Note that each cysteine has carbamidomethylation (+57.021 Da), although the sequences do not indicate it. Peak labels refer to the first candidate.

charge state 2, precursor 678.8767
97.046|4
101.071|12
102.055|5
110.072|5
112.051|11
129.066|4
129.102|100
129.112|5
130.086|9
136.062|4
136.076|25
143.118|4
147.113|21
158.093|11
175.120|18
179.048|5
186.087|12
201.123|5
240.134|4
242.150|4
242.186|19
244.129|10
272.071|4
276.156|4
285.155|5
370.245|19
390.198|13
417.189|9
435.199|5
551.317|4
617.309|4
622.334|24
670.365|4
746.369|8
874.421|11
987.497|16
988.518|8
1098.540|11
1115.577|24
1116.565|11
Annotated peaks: 147.113: y(1)+ +K | 276.156: y(2)+ +E | 390.198: y(3)+ +N | 746.369: y(6)+ +EQV | 874.421: y(7)+ +Q | 1115.577: y(9)+ +QL | 622.334: y(10)++ +K | 242.186: b(2)+ +IK | 370.245: b(3)+ +Q | 129.102: y(1)-H2O+ | 130.086: y(1)-NH3+ | 1098.540: y(9)-NH3+ | 670.365: precursor-NH3++ | 101.071: immonium Q | 102.055: immonium E
Sequence: IKQLQEQVNEK
Conf.: 0.99
PTMs: none | Calculated mass: 1355.7409 Da | Precursor error: -1.5 ppm | Share of listed intensity explained: 59% | Bonds covered: 8 of 10 | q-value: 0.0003 | Observed mass: 1355.739 Da

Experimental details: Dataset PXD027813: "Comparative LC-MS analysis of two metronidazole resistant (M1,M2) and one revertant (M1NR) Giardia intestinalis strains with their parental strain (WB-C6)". Source organism: Giardia lamblia ATCC 50803. The enzyme used for digestion was trypsin. Acquired on Q Exactive Plus with HCD.